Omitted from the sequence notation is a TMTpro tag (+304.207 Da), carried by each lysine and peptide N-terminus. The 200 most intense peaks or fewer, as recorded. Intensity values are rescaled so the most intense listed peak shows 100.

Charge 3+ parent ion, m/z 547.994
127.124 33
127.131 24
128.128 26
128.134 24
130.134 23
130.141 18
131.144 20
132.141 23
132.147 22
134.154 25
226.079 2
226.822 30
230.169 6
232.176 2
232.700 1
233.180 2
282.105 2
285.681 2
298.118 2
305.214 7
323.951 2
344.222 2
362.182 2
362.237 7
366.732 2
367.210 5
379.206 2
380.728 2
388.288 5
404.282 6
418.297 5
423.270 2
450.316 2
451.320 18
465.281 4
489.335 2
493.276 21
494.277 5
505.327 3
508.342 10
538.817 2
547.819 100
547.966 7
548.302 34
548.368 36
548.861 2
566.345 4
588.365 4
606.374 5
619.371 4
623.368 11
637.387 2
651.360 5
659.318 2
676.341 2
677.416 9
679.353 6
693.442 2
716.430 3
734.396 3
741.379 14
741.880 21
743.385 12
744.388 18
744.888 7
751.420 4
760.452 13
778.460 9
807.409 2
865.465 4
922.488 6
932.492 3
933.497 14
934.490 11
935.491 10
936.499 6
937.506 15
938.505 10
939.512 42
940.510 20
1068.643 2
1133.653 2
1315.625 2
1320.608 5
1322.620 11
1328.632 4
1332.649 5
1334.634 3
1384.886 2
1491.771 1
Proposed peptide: VTTATLQGDK - 0.99
Modified residues: only the fixed ones; Formula: C59[13C]14H126N14[15N]4O23; Monoisotopic mass: 1640.9594 Da; Intensity explained: 37%; Organism: Bdellovibrio bacteriovorus; Neutral mass: 1640.960 Da; Order taken from the database: none
Interpreted peaks: reporter 127.124, reporter 127.131, reporter 128.128, reporter 128.134, reporter 130.134, reporter 130.141, reporter 131.144, reporter 132.141, reporter 132.147, reporter 134.154, cleaved tag 305.214, y4-H2O²⁺ 367.210, b1 404.282, y1 451.320, b2 505.327, y2 566.345, b3-H2O 588.365, b3 606.374, y3 623.368, b4 677.416, y4-NH3 734.396, y4 751.420, b5-H2O 760.452, b5 778.460

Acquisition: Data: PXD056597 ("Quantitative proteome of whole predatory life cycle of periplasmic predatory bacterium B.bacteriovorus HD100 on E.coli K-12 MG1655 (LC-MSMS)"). The sample was sourced from Bdellovibrio bacteriovorus HD100. Protein digestion was performed with trypsin. Recorded on Orbitrap Fusion Lumos.